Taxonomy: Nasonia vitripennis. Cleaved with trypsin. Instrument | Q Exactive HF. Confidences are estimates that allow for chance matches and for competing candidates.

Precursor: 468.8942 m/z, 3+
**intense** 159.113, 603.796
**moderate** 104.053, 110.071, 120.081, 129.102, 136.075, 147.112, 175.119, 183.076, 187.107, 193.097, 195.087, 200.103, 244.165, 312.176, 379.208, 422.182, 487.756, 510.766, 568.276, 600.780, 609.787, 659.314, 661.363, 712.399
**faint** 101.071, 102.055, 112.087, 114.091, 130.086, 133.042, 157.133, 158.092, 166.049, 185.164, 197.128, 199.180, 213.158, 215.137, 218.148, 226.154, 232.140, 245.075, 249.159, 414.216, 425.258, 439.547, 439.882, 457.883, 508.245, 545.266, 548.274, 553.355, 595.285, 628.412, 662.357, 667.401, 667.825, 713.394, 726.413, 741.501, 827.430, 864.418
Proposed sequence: SVEDFC[Carbamidomethyl]NKLHR
ID confidence: 0.99
Other possibilities: none in contention
Mods: carbamidomethylation on C6 | Precursor error: -0.6 ppm | Protein: Developmentally-regulated GTP-binding protein 1 (100114563, A0A7M7GD29) | Residues: 316-326 | Organism: Nasonia vitripennis | Neutral mass: 1403.661 Da
Peak identities: 102.055 imm E | 110.071 imm H | 112.087 imm R-NH3 | 120.081 imm F | 133.042 imm C(cam) | 158.092 y1-NH3 | 159.113 a2 | 175.119 y1 | 187.107 b2 | 312.176 y2 | 414.216 y6^2 | 425.258 y3 | 439.882 y10^3 | 487.756 y7^2 | 545.266 y8^2 | 553.355 y4 | 600.780 y9-H2O^2 | 609.787 y9^2 | 659.314 y10^2 | 667.401 y5 | 827.430 y6